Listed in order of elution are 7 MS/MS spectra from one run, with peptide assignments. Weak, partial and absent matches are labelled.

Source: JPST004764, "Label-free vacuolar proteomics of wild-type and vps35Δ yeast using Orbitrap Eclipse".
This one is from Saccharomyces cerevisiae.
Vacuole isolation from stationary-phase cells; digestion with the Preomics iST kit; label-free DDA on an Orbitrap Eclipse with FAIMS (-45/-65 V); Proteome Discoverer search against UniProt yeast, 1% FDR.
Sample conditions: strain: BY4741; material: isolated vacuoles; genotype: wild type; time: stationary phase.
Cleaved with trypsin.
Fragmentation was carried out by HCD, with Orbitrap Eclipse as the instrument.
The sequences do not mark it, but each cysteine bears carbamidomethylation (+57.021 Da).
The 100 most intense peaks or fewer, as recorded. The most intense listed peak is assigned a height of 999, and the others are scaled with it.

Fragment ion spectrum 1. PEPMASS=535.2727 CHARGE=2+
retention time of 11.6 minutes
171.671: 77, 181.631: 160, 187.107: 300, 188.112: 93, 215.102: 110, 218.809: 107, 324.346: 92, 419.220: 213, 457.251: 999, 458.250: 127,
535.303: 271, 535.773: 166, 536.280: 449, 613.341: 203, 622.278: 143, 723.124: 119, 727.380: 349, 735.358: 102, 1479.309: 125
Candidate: DVQNGVPQGR (prob. 0.90)
Backbone bonds with an ion: 4 of 9
Explained peaks: 187.107 a2; 188.112 a2 iso1; 215.102 b2; 457.251 y4; 458.250 y4 iso1; 613.341 y6; 727.380 y7

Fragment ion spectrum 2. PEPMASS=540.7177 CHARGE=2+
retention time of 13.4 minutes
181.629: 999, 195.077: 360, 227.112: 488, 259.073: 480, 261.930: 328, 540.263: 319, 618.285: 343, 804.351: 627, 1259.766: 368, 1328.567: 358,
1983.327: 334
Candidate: EM[Oxidation]GEEVYHA (prob. 0.90)
Backbone bonds with an ion: 3 of 8
Explained peaks: 227.112 y2; 259.073 b2-H2O; 618.285 y5; 804.351 y7

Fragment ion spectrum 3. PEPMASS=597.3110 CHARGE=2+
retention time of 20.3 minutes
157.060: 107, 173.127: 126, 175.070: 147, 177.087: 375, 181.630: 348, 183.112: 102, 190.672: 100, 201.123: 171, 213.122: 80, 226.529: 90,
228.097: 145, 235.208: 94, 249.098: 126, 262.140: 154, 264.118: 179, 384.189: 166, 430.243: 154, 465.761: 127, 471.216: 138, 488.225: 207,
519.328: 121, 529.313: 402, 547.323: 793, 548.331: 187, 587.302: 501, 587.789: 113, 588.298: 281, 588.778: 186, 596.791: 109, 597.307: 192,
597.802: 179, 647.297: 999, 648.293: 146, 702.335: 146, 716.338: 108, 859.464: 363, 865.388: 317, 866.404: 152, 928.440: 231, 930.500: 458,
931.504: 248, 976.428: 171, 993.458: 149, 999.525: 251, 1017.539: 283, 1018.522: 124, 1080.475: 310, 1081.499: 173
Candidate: KFATVPTGGASSA (prob. 0.75)
Explained peaks: 157.060 internal-SS-H2O; 173.127 internal-TV-CO; 175.070 internal-SS; 177.087 y2; 183.112 internal-TV-H2O; 201.123 internal-TV; 264.118 y3; 384.189 internal-PTGGA; 430.243 b9++; 465.761 b10++; 471.216 internal-PTGGAS; 519.328 a5; 529.313 b5-H2O; 547.323 b5; 548.331 b5 iso1; 588.298 prec-H2O++; 597.307 prec++; 647.297 y8; 859.464 b9; 930.500 b10; 931.504 b10 iso1; 999.525 b11-H2O; 1017.539 b11

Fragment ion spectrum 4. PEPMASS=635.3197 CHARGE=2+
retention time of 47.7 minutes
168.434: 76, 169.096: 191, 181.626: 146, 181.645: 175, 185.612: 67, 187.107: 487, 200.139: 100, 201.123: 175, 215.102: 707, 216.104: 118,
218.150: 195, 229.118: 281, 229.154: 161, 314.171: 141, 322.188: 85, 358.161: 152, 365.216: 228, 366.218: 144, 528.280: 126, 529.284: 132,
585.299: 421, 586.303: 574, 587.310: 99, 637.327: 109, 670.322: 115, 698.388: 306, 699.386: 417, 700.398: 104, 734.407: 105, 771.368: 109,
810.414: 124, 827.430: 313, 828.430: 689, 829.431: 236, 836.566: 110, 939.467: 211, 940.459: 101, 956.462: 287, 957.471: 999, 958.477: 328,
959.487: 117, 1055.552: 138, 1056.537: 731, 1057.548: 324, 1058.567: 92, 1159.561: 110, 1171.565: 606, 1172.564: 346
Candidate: VDVEELGYFAK (prob. 0.99)
Backbone bonds with an ion: 8 of 10
Explained peaks: 187.107 a2; 200.139 y2-H2O; 201.123 y2-NH3; 215.102 b2; 216.104 b2 iso1; 218.150 y2; 314.171 b3; 358.161 internal-VEE; 365.216 y3; 528.280 y4; 585.299 y5; 698.388 y6; 810.414 y7-NH3; 827.430 y7; 956.462 y8; 1055.552 y9

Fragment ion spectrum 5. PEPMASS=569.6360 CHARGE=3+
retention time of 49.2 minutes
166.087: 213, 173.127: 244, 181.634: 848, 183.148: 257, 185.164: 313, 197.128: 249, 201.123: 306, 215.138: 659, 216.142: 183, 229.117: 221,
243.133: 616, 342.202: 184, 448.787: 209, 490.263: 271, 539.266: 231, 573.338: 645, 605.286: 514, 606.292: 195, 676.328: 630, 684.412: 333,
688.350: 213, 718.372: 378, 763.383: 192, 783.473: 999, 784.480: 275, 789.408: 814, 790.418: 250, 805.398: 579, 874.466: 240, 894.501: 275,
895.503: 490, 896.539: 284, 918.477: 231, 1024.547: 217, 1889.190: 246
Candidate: KAVDDFLISLDGTANK (prob. 0.45) / KAVDDFLLSLDGTANK (prob. 0.45)
These differ only by I and L, which have the same mass.
Explained peaks (best match): 490.263 y5; 605.286 y6; 606.292 y6 iso1; 676.328 b6; 688.350 b13++; 718.372 y7; 789.408 b7; 790.418 b7 iso1; 805.398 y8; 918.477 y9

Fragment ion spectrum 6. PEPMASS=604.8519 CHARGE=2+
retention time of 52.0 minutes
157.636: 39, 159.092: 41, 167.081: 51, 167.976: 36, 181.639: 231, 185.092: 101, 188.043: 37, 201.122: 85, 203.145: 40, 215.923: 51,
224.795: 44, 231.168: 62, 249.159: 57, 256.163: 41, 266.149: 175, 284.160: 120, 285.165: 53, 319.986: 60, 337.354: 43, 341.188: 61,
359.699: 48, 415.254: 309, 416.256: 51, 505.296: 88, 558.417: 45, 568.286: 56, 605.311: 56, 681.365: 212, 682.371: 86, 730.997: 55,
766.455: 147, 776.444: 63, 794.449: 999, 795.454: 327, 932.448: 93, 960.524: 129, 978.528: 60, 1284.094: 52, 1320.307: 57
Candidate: QRPADLIPSVL (prob. 0.75)
Explained peaks: 167.081 internal-PS-H2O; 185.092 internal-PS; 231.168 y2; 266.149 internal-PSV-H2O; 284.160 internal-PSV; 285.165 internal-PSV iso1; 341.188 b6++; 415.254 y4; 416.256 y4 iso1; 568.286 b5; 681.365 b6; 682.371 b6 iso1; 766.455 a7; 776.444 b7-H2O; 794.449 b7; 795.454 b7 iso1; 960.524 b9-H2O; 978.528 b9

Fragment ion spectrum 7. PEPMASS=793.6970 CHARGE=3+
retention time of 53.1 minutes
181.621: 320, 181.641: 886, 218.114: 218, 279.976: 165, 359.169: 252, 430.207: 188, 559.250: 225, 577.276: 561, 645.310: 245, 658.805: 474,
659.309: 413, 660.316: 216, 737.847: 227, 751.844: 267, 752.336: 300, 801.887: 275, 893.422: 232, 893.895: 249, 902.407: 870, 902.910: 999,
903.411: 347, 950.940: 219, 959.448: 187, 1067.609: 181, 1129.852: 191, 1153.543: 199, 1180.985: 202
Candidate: CRTELIHDGAYWVSDPFNAQ (prob. 0.90)
Backbone bonds with an ion: 6 of 19
Explained peaks: 218.114 y2; 359.169 internal-PFN; 430.207 internal-PFNA; 559.250 y5-NH3; 577.276 b10++; 658.805 b11++; 659.309 b11++ iso1; 751.844 b12++; 893.422 b7-NH3; 893.895 b15-NH3++; 902.407 b15++; 902.910 b15++ iso1; 903.411 b15++ iso2; 950.940 b16++; 1153.543 b10